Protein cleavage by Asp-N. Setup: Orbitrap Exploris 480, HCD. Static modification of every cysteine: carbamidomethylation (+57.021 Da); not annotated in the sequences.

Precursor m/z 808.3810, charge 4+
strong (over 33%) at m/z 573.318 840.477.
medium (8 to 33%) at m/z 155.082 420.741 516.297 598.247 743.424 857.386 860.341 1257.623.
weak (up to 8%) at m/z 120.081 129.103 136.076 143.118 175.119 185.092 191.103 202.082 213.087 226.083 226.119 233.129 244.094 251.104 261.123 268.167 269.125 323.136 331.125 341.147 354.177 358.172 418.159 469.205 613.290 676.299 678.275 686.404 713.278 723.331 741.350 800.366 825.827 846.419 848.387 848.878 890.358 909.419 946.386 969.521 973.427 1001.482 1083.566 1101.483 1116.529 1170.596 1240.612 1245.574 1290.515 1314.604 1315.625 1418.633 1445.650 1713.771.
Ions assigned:
mz,ion
120.081,F immonium
136.076,Y immonium
155.082,int. PG
175.119,y(1)
185.092,a(2)
202.082,int. SN
213.087,b(2)
226.083,int. NE-H2O
226.119,int. PQ
233.129,int. PY-CO
244.094,int. NE
251.104,int. YS
261.123,int. PY
268.167,int. PGI
269.125,int. PGN
323.136,b(3)-H2O
331.125,int. SNE
341.147,b(3)
354.177,int. PQQ
418.159,int. SSNE
420.741,y(8)^2
469.205,b(4)
516.297,y(4)
573.318,y(5)
598.247,b(5)
678.275,int. PYSSNE
686.404,y(6)
713.278,b(6)
723.331,b(12)^2
743.424,y(7)
800.366,b(14)^2
840.477,y(8)
848.387,b(15)-H2O^2
848.878,b(15)-NH3^2
857.386,b(15)^2
860.341,b(7)
969.521,y(9)
973.427,b(8)
1083.566,y(10)
1101.483,b(9)
1170.596,y(11)
1240.612,y(12)-NH3
1257.623,y(12)
1314.604,b(11)
1445.650,b(12)
1713.771,b(15)
Best hit: DPQQEDFLQGRMPGNPYSSNEPGIGPLMR - secure
Modifications: none; Molecular formula: C138H212N40O46S2; Calculated mass: 3229.4921 Da; Mass error: +0.9 ppm; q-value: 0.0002; Stretches of unproven order: D1-P2, G10-R11, P13-G14, P16-Y17, P26-M28